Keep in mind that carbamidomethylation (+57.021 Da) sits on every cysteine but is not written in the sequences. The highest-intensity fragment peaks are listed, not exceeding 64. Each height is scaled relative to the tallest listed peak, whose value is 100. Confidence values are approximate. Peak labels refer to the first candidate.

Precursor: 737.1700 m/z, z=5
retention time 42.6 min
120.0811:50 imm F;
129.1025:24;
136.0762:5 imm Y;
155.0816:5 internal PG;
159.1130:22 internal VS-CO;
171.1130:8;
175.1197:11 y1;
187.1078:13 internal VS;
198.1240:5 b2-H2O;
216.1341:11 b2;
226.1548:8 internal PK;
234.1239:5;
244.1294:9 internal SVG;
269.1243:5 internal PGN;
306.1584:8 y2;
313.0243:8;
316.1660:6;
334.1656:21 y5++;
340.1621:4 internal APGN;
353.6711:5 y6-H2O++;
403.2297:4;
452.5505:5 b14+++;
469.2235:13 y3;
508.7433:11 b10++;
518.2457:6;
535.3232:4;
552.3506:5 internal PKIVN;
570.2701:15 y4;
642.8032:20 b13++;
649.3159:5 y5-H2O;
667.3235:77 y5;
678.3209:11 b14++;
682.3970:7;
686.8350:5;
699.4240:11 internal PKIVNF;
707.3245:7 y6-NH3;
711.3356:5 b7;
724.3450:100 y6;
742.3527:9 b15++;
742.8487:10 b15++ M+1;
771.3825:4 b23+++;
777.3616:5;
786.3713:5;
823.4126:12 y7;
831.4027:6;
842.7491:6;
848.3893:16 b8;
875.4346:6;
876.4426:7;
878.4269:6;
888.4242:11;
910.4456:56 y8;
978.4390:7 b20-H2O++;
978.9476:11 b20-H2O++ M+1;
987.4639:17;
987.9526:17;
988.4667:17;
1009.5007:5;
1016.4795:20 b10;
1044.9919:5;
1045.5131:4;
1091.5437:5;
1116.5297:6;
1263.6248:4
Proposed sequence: SKSSSSFHPAPGNAQSSSQTPKIVNFVSVGPTYMR isolated at M+1, 0.85 / another sequence or form, 0.15
Modifications: none
Bonds covered: 16 of 34
Source protein: Interleukin-4 receptor subunit alpha (IL4R, P24394)
Protein's organism: Homo sapiens
Neutral mass: 3680.814 Da (M+1 peak)

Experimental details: This one is from Homo sapiens. Proteolytic enzyme: trypsin. Note that fragmentation was by HCD.